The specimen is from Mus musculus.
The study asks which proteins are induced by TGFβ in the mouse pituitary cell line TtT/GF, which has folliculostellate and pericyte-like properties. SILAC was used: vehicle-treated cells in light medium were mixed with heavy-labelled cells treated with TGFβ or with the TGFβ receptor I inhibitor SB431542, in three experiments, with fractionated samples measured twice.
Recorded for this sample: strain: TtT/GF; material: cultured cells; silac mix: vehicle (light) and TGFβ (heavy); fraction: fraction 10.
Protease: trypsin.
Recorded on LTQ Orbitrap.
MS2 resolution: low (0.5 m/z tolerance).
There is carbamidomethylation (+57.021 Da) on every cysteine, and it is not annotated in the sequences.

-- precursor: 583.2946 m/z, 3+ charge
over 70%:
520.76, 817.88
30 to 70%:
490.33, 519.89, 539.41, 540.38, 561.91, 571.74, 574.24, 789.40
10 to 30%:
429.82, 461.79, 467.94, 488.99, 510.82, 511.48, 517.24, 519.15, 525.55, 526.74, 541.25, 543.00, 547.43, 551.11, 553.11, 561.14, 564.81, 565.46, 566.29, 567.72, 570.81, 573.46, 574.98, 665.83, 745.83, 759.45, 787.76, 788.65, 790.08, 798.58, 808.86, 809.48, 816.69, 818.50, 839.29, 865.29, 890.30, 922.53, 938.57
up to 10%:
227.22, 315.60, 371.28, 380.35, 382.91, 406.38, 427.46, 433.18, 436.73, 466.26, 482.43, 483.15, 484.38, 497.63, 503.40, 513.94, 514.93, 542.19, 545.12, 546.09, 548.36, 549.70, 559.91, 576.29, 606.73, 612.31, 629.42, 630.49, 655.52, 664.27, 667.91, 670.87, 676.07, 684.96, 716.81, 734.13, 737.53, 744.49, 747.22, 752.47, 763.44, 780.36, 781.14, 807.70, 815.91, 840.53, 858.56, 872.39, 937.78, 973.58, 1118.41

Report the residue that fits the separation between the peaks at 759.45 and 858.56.
A gap of 99.11 fits valine (V), residue mass 99.07.

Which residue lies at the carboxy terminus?
Lysine, symbol K.

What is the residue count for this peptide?
15 residues.

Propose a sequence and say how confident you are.
IGSCTQQDVELHVQK[Label:13C(6)]
ID confidence: near certain

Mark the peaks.
380.35: y3
517.24: y4
630.49: y5
759.45: y6
858.56: y7
429.82: y7++
973.58: y8
665.83: y11++
745.83: y12++
789.40: y13++
817.88: y14++
519.15: b5
890.30: b8
1118.41: b10
559.91: b10++
684.96: b12++
798.58: b14++
872.39: b8-H2O